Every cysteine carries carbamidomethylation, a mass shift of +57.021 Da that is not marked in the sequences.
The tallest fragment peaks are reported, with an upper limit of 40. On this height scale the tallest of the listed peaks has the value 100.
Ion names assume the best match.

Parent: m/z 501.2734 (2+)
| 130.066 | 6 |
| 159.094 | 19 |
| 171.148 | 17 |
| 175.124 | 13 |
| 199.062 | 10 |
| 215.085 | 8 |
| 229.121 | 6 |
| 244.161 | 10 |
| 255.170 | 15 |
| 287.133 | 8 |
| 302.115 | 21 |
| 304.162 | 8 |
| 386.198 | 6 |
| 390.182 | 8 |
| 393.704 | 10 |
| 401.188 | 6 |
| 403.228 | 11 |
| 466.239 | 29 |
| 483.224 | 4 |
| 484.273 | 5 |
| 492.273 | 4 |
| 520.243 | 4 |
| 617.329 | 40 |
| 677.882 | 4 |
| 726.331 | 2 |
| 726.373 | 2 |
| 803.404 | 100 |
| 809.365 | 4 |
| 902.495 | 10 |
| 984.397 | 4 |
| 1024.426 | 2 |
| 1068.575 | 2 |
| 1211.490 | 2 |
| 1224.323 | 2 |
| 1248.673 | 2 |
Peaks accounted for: 159.09 immonium W; 171.15 a2; 287.13 y2-NH3; 302.12 WD internal; 304.16 y2; 386.20 y3-NH3; 403.23 y3; 492.27 precursor-H2O 2+; 617.33 y5; 803.40 y6
Best match: VVWDVVER
Estimated confidence: 95%
Monoisotopic mass: 1000.5342 Da; Precursor mass error: -1.9 ppm; Share of listed intensity explained: 58%; Bonds covered: 4 of 7

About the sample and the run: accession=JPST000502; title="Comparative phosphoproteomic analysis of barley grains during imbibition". Digested with trypsin. Spectra were acquired on TripleTOF 5600.